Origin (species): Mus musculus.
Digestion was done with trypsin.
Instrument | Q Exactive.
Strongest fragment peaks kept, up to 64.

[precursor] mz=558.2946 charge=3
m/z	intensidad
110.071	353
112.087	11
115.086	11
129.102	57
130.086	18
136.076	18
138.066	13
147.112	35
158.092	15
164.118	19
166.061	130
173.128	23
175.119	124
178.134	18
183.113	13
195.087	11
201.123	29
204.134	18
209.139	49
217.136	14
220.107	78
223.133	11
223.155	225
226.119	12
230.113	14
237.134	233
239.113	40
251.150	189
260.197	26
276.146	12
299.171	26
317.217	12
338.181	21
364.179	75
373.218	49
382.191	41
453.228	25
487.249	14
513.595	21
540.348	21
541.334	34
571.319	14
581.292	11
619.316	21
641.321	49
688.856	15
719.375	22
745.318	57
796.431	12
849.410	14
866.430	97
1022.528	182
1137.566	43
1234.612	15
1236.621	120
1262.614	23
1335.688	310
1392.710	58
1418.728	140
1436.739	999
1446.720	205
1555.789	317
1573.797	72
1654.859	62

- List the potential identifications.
  VHTVVDRPQPMTHR (prob. 0.99)

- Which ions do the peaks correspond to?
  imm(H): 110.071
imm(R-NH3): 112.087
y1-NH3: 158.092
TV-CO internal: 173.128
y1: 175.119
TV-H2O internal: 183.113
TV internal: 201.123
a2: 209.139
PQ internal: 226.119
b2: 237.134
HT internal: 239.113
b3: 338.181
y5: 641.321
y7: 866.430
y8: 1022.528
y9: 1137.566
y10: 1236.621
y11: 1335.688
y12-H2O: 1418.728
y12: 1436.739
y13-H2O: 1555.789
y13: 1573.797

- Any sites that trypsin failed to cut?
  Zero missed sites.

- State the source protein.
  BAG family molecular chaperone regulator 3 (Bag3, Q9JLV1), residues 301 to 314.

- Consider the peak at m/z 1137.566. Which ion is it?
  At m/z 1137.566: y9, corresponding to the last 9 residues (DRPQPMTHR), charge 1+.

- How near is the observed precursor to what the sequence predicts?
  From the calculated m/z, 558.2949, an error of -0.5 ppm follows.